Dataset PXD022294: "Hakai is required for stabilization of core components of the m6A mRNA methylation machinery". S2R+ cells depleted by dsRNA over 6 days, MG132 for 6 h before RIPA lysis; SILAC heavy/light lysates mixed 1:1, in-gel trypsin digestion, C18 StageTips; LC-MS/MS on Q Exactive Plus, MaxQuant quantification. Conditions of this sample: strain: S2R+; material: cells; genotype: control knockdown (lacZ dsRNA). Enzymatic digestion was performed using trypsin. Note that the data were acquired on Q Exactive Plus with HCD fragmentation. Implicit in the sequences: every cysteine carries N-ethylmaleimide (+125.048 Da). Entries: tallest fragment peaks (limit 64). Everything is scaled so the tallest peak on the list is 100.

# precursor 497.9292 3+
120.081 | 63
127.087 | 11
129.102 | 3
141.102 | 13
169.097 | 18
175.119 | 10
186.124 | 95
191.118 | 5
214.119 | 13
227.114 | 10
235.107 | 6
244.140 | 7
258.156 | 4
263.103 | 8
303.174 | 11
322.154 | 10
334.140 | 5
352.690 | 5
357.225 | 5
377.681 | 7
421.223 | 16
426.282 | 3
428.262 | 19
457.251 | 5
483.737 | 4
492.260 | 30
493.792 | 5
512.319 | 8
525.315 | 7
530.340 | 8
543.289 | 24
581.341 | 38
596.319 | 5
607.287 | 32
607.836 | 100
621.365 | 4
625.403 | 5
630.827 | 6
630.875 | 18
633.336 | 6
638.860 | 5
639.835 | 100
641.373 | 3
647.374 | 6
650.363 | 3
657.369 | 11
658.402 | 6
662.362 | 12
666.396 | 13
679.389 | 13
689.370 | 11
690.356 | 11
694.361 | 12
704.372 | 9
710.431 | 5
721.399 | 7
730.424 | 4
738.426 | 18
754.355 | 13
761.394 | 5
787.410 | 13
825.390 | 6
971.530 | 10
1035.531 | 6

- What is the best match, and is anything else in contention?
  NVSRPIAFDAVM(ox)R
Match confidence: secure
Alternatives: none in contention

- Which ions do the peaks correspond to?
  607.836 y11-CH4SO++ | 639.835 y11++ | 186.124 a2 | 120.081 F immonium | 607.287 y5 | 492.260 y4 | 543.289 y5-CH4SO | 428.262 y4-CH4SO | 738.426 b7 | 421.223 y3 | 214.119 b2 | 754.355 y6 | 690.356 y6-CH4SO | 689.370 y12++ | 657.369 y12-CH4SO++ | 971.530 y9-CH4SO | 322.154 y2 | 175.119 y1 | 263.103 FD internal | 244.140 SR internal | 721.399 b7-NH3 | 377.681 y6++ | 1035.531 y9 | 235.107 FD-CO internal | 630.827 y11-H2O++ | 825.390 y7 | 357.225 y3-CH4SO | 761.394 y7-CH4SO | 710.431 a7 | 334.140 AFD internal | 457.251 b4 | 596.319 y10++ | 258.156 y2-CH4SO | 650.363 b6-NH3
Probable co-eluting peptide: RLLELAPRPDVAQQVRK (4+), giving 512.319 b4 | 530.340 y4 | 625.403 b5 | 658.402 y5